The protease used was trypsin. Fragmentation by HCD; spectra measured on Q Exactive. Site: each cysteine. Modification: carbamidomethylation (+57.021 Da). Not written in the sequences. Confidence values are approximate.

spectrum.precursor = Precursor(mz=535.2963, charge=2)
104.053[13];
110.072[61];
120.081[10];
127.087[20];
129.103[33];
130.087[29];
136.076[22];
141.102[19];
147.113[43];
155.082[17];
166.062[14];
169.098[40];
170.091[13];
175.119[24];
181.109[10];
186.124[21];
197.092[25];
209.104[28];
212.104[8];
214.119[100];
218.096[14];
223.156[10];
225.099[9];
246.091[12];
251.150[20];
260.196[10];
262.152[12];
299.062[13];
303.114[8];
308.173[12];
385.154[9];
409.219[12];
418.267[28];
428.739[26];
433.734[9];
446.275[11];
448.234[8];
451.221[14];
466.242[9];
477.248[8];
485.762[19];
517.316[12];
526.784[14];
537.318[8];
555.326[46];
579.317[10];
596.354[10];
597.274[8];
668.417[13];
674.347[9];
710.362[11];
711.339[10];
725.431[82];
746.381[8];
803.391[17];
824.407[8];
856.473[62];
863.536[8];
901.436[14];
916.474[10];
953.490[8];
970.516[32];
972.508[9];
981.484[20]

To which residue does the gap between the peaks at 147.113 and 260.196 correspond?
The gap comes to 113.083. The residue that fits is leucine or isoleucine (L/I), residue mass 113.084.

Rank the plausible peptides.
  VNMGIHSALK (99%)

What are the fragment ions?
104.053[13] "imm(M)";
110.072[61] "imm(H)";
120.081[10] "unknown";
127.087[20] "unknown";
129.103[33] "y(1)-H2O";
130.087[29] "y(1)-NH3";
136.076[22] "unknown";
141.102[19] "unknown";
147.113[43] "y(1)";
155.082[17] "unknown";
166.062[14] "unknown";
169.098[40] "unknown";
170.091[13] "unknown";
175.119[24] "unknown";
181.109[10] "unknown";
186.124[21] "a(2)";
197.092[25] "b(2)-NH3";
209.104[28] "unknown";
212.104[8] "unknown";
214.119[100] "b(2)";
218.096[14] "internal NM-CO";
223.156[10] "internal IH-CO";
225.099[9] "internal HS";
246.091[12] "internal NM";
251.150[20] "internal IH";
260.196[10] "y(2)";
262.152[12] "unknown";
299.062[13] "unknown";
303.114[8] "internal NMG";
308.173[12] "internal GIH";
385.154[9] "b(4)-NH3";
409.219[12] "internal IHSA";
418.267[28] "y(4)";
428.739[26] "y(8)++";
433.734[9] "unknown";
446.275[11] "unknown";
448.234[8] "unknown";
451.221[14] "unknown";
466.242[9] "unknown";
477.248[8] "y(9)-NH3++";
485.762[19] "y(9)++";
517.316[12] "unknown";
526.784[14] "p-NH3++";
537.318[8] "y(5)-H2O";
555.326[46] "y(5)";
579.317[10] "unknown";
596.354[10] "unknown";
597.274[8] "unknown";
668.417[13] "y(6)";
674.347[9] "unknown";
710.362[11] "unknown";
711.339[10] "unknown";
725.431[82] "y(7)";
746.381[8] "unknown";
803.391[17] "unknown";
824.407[8] "unknown";
856.473[62] "y(8)";
863.536[8] "unknown";
901.436[14] "unknown";
916.474[10] "unknown";
953.490[8] "y(9)-NH3";
970.516[32] "y(9)";
972.508[9] "unknown";
981.484[20] "unknown"